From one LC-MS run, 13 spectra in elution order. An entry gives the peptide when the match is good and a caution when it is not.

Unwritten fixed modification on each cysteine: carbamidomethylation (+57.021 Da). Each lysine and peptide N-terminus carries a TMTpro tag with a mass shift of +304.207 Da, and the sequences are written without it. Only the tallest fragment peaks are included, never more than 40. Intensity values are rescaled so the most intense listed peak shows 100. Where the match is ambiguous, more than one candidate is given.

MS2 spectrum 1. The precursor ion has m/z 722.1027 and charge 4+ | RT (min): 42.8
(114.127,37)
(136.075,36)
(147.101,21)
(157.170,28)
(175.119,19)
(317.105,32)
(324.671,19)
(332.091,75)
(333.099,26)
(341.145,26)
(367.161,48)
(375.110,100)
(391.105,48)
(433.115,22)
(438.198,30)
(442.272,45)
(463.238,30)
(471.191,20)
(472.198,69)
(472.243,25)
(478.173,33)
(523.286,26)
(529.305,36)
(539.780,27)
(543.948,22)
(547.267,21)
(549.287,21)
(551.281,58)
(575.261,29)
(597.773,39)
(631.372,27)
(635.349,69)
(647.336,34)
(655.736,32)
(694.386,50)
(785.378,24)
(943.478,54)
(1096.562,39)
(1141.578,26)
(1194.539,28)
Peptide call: HSPTSEPTPPGDALPPVSS(ph)PHTHR (confidence 70%); alternatively HSPTSEPTPPGDALPPVS(ph)SPHTHR (confidence 20%)
Protein's organism: Homo sapiens
Precursor neutral mass: 2884.382 Da
Peak labels for the leading candidate:
175.119	y(1)
647.336	y(5)
1194.539	y(10)
597.773	y(10)^2
442.272	b(1)
529.305	b(2)
943.478	b(6)
472.243	b(6)^2
1141.578	b(8)
1096.562	y(10)-98
463.238	b(6)-18^2
341.145	int. PGDA
367.161	int. PPGD
438.198	int. PPGDA
551.281	int. PPGDAL

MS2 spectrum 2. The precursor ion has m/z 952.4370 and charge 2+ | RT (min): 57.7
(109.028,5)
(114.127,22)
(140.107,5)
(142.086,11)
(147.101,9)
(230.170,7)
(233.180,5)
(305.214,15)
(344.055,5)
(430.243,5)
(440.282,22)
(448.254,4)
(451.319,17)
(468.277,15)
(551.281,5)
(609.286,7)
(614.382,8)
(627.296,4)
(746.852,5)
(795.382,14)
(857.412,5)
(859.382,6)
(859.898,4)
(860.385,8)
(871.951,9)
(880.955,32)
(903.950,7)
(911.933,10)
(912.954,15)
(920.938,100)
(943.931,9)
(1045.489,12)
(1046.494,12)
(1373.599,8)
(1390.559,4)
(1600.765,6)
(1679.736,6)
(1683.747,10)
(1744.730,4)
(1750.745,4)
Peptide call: YM(ox)EDSTY(ph)YK (confidence 95%)
Molecular formula: C70[13C]14H125N12[15N]4O29PS
Theoretical neutral mass: 1902.8608 Da
Precursor mass error: -0.7 ppm
Protein's organism: Homo sapiens
Precursor neutral mass: 1902.859 Da
Stretches of unproven order: M2-D4, S5-T6
Peak labels:
451.319	y(1)
614.382	y(2)
857.412	y(3)
1045.489	y(5)
468.277	b(1)
859.382	b(4)
795.382	b(4)-64
440.282	a(1)
943.931	precursor-17^2
305.214	cleaved tag
1046.494	y(5) isotope

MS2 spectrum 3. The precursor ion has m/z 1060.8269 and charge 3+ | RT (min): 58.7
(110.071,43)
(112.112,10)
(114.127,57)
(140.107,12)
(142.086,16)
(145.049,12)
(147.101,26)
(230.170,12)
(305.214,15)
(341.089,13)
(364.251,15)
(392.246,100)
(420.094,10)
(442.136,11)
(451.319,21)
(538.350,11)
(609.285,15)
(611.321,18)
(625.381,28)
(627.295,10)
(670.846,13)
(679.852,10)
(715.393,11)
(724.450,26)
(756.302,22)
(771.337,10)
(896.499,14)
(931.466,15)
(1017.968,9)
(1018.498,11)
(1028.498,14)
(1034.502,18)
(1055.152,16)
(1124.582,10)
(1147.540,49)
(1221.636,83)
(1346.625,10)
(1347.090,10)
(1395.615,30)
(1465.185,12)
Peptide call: SPPESESEPY(ph)TFSHPNNGDVSSK (confidence 80%); alternatively SPPESESEPYT(ph)FSHPNNGDVSSK (confidence 10%); alternatively SPPESESEPYTFS(ph)HPNNGDVSSK (confidence 5%)
Protein's organism: Homo sapiens
Precursor neutral mass: 3179.459 Da
Peak labels for the leading candidate:
451.319	y(1)
538.350	y(2)
625.381	y(3)
724.450	y(4)
896.499	y(6)
1124.582	y(8)
1221.636	y(9)
611.321	y(9)^2
679.852	y(10)^2
392.246	b(1)
715.393	b(4)
931.466	b(6)
1018.498	b(7)
1147.540	b(8)
670.846	y(10)-18^2
364.251	a(1)
1055.152	precursor-17^3
341.089	int. PY(ph)
442.136	int. PY(ph)T
110.071	H immonium
305.214	cleaved tag

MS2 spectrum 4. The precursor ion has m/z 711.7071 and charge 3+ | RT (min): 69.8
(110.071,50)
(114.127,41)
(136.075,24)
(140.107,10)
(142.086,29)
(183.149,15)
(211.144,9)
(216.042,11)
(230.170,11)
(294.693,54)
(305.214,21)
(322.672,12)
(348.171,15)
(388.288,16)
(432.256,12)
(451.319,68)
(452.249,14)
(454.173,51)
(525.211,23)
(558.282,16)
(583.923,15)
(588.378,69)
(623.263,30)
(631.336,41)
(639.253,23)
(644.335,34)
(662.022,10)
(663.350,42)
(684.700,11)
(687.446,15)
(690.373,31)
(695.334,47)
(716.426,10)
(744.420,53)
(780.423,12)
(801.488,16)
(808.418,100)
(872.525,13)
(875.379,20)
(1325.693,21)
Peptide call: M(ox)QDIPIY(ph)ANVHK (confidence 99%)
Molecular formula: C80[13C]14H152N19[15N]4O28PS
Theoretical neutral mass: 2132.0987 Da
Precursor mass error: +0.4 ppm
Protein's organism: Homo sapiens
Precursor neutral mass: 2132.099 Da
Stretches of unproven order: Q2-D3, P5-I6
Peak labels:
451.319	y(1)
588.378	y(2)
294.693	y(2)^2
687.446	y(3)
801.488	y(4)
872.525	y(5)
558.282	y(6)^2
1325.693	y(8)
663.350	y(8)^2
452.249	b(1)
695.334	b(3)
808.418	b(4)
631.336	b(3)-64
744.420	b(4)-64
780.423	a(4)
690.373	precursor-64^3
183.149	int. IP-28
211.144	int. IP
454.173	int. PIY(ph)
525.211	int. PIY(ph)A
639.253	int. PIY(ph)AN
110.071	H immonium
136.075	Y immonium
216.042	Y(ph) immonium
305.214	cleaved tag

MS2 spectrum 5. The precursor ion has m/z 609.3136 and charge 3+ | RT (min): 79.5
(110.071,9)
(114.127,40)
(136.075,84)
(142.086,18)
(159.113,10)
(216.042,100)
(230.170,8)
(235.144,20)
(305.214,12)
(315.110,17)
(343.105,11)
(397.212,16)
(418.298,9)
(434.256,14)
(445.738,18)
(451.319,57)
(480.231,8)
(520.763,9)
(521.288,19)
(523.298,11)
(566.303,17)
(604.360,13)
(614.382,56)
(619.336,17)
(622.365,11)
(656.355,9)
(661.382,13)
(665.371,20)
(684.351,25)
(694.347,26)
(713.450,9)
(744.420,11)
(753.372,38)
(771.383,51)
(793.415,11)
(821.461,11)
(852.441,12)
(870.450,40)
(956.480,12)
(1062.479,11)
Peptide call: ESYSVYVY(ph)K (confidence 60%); alternatively ESYSVY(ph)VYK (confidence 40%)
Precursor neutral mass: 1824.919 Da
Peak labels for the leading candidate:
451.319	y(1)
694.347	y(2)
793.415	y(3)
397.212	y(3)^2
956.480	y(4)
434.256	b(1)
521.288	b(2)
684.351	b(3)
771.383	b(4)
870.450	b(5)
753.372	b(4)-18
852.441	b(5)-18
656.355	a(3)
315.110	int. VY(ph)-28
343.105	int. VY(ph)
136.075	Y immonium
216.042	Y(ph) immonium
305.214	cleaved tag

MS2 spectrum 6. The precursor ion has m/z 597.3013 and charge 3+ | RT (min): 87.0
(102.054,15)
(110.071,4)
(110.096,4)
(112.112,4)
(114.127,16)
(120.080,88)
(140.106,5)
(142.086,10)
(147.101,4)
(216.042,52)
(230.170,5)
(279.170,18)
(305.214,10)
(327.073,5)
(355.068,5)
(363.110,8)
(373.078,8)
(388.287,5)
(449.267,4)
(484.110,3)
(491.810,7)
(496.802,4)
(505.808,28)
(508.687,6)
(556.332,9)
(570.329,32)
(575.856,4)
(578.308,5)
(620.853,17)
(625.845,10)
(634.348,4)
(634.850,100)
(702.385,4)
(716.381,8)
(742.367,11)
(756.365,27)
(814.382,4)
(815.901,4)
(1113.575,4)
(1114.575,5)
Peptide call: GSEKEEY(ph)FI (confidence 99%)
Molecular formula: C66[13C]14H123N12[15N]4O27P
Theoretical neutral mass: 1788.8832 Da
Precursor mass error: -0.6 ppm
Protein's organism: Homo sapiens
Precursor neutral mass: 1788.882 Da
Stretches of unproven order: G1-S2, F8-I9
Peak labels:
279.170	y(2)
449.267	b(2)
578.308	b(3)
505.808	b(4)^2
570.329	b(5)^2
634.850	b(6)^2
756.365	b(7)^2
496.802	b(4)-18^2
625.845	b(6)-18^2
355.068	int. EY(ph)-18
373.078	int. EY(ph)
102.054	E immonium
120.080	F immonium
216.042	Y(ph) immonium
305.214	cleaved tag

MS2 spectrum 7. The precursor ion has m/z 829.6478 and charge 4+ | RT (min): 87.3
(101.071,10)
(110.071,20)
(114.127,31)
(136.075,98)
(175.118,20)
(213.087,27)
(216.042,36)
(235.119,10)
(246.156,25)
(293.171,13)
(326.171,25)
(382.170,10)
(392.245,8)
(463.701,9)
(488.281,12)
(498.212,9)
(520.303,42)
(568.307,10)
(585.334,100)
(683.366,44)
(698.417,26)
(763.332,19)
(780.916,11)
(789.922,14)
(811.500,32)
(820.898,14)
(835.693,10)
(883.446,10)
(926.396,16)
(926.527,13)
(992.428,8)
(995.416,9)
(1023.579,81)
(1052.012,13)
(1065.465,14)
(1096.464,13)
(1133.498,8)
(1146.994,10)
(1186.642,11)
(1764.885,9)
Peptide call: SQYY(ph)STVGGSHPHSEQYPDLLPLEAR (confidence 50%); alternatively SQY(ph)YSTVGGSHPHSEQYPDLLPLEAR (confidence 50%)
Protein's organism: Homo sapiens
Precursor neutral mass: 3314.562 Da
Peak labels for the leading candidate:
175.118	y(1)
246.156	y(2)
488.281	y(4)
585.334	y(5)
293.171	y(5)^2
698.417	y(6)
811.500	y(7)
926.527	y(8)
1023.579	y(9)
1186.642	y(10)
1764.885	y(15)
1052.012	y(19)^2
392.245	b(1)
520.303	b(2)
683.366	b(3)
926.396	b(4)
1065.465	b(16)^2
1146.994	b(17)^2
835.693	b(19)^3
568.307	y(5)-17
995.416	b(5)-18
1096.464	b(6)-18
992.428	b(15)-18^2
213.087	int. PD
235.119	int. HP
326.171	int. PDL
101.071	Q immonium
110.071	H immonium
136.075	Y immonium
216.042	Y(ph) immonium

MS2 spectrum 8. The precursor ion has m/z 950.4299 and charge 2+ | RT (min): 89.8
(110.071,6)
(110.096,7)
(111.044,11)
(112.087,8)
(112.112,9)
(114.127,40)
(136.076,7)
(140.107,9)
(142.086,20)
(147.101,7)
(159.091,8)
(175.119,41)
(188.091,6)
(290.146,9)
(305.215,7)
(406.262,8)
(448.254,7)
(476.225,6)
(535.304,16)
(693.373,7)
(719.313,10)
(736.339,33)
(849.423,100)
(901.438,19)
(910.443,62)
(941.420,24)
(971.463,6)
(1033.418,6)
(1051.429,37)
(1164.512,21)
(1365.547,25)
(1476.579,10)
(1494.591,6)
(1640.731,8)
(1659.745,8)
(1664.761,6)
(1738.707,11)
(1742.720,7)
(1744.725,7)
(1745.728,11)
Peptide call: TEGTY(ph)DLPYWDR (confidence 99%)
Molecular formula: C77[13C]7H120N17[15N]2O29P
Theoretical neutral mass: 1898.8413 Da
Precursor mass error: +2.1 ppm
Protein's organism: Homo sapiens
Precursor neutral mass: 1898.845 Da
Stretches of unproven order: G3-T4, Y5-D6, P8-Y9
Peak labels:
175.119	y(1)
290.146	y(2)
476.225	y(3)
736.339	y(5)
849.423	y(6)
1365.547	y(10)
1494.591	y(11)
406.262	b(1)
535.304	b(2)
693.373	b(4)
1051.429	b(6)
1164.512	b(7)
719.313	y(5)-17
1476.579	y(11)-18
1033.418	b(6)-18
901.438	precursor-98^2
941.420	precursor-18^2
112.087	R-17 immonium
136.076	Y immonium
159.091	W immonium
305.215	cleaved tag

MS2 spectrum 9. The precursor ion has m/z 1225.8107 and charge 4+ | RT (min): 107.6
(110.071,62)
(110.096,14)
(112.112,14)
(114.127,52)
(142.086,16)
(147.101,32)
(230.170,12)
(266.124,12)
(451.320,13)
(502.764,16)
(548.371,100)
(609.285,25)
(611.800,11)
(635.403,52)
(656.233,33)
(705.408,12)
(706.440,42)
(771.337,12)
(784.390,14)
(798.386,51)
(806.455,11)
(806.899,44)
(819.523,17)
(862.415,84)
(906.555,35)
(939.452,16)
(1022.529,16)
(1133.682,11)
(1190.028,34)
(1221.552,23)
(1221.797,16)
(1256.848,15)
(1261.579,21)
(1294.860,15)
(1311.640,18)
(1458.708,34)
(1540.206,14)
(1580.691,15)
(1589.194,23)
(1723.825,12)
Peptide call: ESLATSEMSAFHQPGPCEDPSCLTHGDYY(ph)DNLSLASPK (confidence 45%); alternatively ESLATSEMSAFHQPGPCEDPSCLTHGDY(ph)YDNLSLASPK (confidence 45%); alternatively none of these (confidence 10%)
Protein's organism: Homo sapiens
Precursor neutral mass: 4899.214 Da
Peak labels for the leading candidate:
451.320	y(1)
548.371	y(2)
635.403	y(3)
706.440	y(4)
819.523	y(5)
906.555	y(6)
1133.682	y(8)
1261.579	y(19)^2
1589.194	y(25)^2
705.408	b(4)
806.455	b(5)
1022.529	b(7)
1311.640	b(10)
1458.708	b(11)
798.386	b(12)^2
1723.825	b(13)
862.415	b(13)^2
939.452	b(15)^2
1190.028	b(19)^2
1580.691	y(25)-17^2
1221.552	precursor-17^4
266.124	int. HQ
656.233	int. PGPCED
110.071	H immonium
1221.797	precursor-17^4 isotope

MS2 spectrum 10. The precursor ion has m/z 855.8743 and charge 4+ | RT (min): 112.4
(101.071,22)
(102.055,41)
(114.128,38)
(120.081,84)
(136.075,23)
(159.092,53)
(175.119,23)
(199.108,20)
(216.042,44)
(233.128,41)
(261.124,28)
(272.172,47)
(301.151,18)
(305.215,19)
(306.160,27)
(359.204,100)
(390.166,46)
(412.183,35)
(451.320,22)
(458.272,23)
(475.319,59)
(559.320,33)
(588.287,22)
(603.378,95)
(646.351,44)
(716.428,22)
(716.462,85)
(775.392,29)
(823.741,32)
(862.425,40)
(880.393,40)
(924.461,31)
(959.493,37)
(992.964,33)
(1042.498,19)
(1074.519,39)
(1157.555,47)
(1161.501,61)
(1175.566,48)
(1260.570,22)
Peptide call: GIQLY(ph)DTPYEPEGQSVDS(ph)DSESTVSPR (confidence 98%)
Molecular formula: C133[13C]7H217N33[15N]2O60P2
Theoretical neutral mass: 3419.4656 Da
Precursor mass error: +0.7 ppm
Protein's organism: Homo sapiens
Precursor neutral mass: 3419.468 Da
Stretches of unproven order: G1-I2, P8-D19
Peak labels:
175.119	y(1)
272.172	y(2)
359.204	y(3)
458.272	y(4)
559.320	y(5)
646.351	y(6)
775.392	y(7)
862.425	y(8)
475.319	b(2)
603.378	b(3)
716.462	b(4)
959.493	b(5)
1074.519	b(6)
1175.566	b(7)
1161.501	y(11)-98
1260.570	y(12)-98
1157.555	b(7)-18
199.108	int. TP
233.128	int. PY-28
261.124	int. PY
390.166	int. PYE
412.183	int. PEGQ
101.071	Q immonium
102.055	E immonium
136.075	Y immonium
216.042	Y(ph) immonium
305.215	cleaved tag

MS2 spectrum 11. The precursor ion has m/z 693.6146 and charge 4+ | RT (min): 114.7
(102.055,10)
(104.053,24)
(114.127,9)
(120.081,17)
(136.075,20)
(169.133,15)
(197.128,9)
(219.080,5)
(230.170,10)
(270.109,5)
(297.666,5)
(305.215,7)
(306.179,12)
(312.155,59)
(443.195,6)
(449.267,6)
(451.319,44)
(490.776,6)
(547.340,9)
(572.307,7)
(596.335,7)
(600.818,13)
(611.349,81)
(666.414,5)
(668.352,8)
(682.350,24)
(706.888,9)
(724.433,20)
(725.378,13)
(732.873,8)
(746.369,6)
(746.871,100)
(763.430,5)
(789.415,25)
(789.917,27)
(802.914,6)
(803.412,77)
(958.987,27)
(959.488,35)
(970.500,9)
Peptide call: Y(ph)KYGYEIPVDMLCK (confidence 75%); alternatively YKY(ph)GYEIPVDMLCK (confidence 25%)
Protein's organism: Homo sapiens
Precursor neutral mass: 2770.429 Da
Peak labels for the leading candidate:
451.319	y(1)
611.349	y(2)
306.179	y(2)^2
724.433	y(3)
970.500	y(5)
490.776	b(2)^2
572.307	b(3)^2
600.818	b(4)^2
682.350	b(5)^2
746.871	b(6)^2
803.412	b(7)^2
958.987	b(10)^2
297.666	y(2)-17^2
169.133	int. PV-28
197.128	int. PV
312.155	int. PVD
443.195	int. PVDM
102.055	E immonium
104.053	M immonium
136.075	Y immonium
305.215	cleaved tag
959.488	b(10)^2 isotope

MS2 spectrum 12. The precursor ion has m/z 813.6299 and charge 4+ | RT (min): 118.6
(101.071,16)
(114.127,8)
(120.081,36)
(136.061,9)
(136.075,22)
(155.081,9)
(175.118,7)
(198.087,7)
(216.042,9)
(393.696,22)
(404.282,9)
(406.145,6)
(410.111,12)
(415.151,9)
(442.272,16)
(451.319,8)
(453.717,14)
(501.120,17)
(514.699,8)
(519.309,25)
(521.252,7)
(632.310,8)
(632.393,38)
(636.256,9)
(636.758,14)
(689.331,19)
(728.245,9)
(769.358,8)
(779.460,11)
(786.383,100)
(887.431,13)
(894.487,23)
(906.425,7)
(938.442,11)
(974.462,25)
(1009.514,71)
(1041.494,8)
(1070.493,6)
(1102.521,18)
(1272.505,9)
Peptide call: VDLFDDPCY(ph)INTQALQSTPGSAGNQR (confidence 90%); alternatively VDLFDDPCYINT(ph)QALQSTPGSAGNQR (confidence 10%)
Molecular formula: C129[13C]7H213N36[15N]2O50PS
Theoretical neutral mass: 3250.4927 Da
Precursor mass error: -0.7 ppm
Protein's organism: Homo sapiens
Precursor neutral mass: 3250.490 Da
Stretches of unproven order: P7-L15, S21-Q25
Peak labels for the leading candidate:
175.118	y(1)
632.310	y(6)
689.331	y(7)
786.383	y(8)
393.696	y(8)^2
887.431	y(9)
974.462	y(10)
1102.521	y(11)
404.282	b(1)
519.309	b(2)
632.393	b(3)
779.460	b(4)
894.487	b(5)
1009.514	b(6)
769.358	y(8)-17
155.081	int. PG
501.120	int. PCY(ph)
728.245	int. PCY(ph)IN
101.071	Q immonium
120.081	F immonium
136.075	Y immonium
216.042	Y(ph) immonium

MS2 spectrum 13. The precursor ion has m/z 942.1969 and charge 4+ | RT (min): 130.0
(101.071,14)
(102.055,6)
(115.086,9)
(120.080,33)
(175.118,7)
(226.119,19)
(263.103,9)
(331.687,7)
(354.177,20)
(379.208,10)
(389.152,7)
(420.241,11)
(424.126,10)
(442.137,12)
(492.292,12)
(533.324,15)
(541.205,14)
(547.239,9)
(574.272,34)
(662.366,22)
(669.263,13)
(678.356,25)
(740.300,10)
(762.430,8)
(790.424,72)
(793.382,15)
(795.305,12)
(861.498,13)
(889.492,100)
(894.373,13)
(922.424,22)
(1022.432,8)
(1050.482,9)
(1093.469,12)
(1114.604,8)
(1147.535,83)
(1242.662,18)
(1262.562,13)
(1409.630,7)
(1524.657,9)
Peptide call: DIEQVPQQPTY(ph)VQALFDFDPQEDGELGFR (confidence 80%); alternatively DIEQVPQQPT(ph)YVQALFDFDPQEDGELGFR (confidence 15%)
Protein's organism: Homo sapiens
Precursor neutral mass: 3764.758 Da
Peak labels for the leading candidate:
175.118	y(1)
379.208	y(3)
492.292	y(4)
678.356	y(6)
793.382	y(7)
922.424	y(8)
1050.482	y(9)
1147.535	y(10)
574.272	y(10)^2
1262.562	y(11)
1409.630	y(12)
1524.657	y(13)
420.241	b(1)
533.324	b(2)
662.366	b(3)
790.424	b(4)
889.492	b(5)
1114.604	b(7)
1242.662	b(8)
762.430	a(4)
861.498	a(5)
226.119	int. PQ
263.103	int. FD
354.177	int. PQQ
424.126	int. PTY(ph)-18
442.137	int. PTY(ph)
541.205	int. PTY(ph)V
669.263	int. PTY(ph)VQ
740.300	int. PTY(ph)VQA
795.305	int. PQQPTY(ph)
101.071	Q immonium
102.055	E immonium
120.080	F immonium

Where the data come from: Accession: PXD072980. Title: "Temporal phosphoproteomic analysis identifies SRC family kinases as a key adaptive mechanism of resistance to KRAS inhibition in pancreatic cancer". Biological source: Homo sapiens. Sample conditions: strain: Panc 04.03; material: pancreatic cancer cells. The proteins had been digested by trypsin. Measured on Orbitrap Exploris 480 (HCD).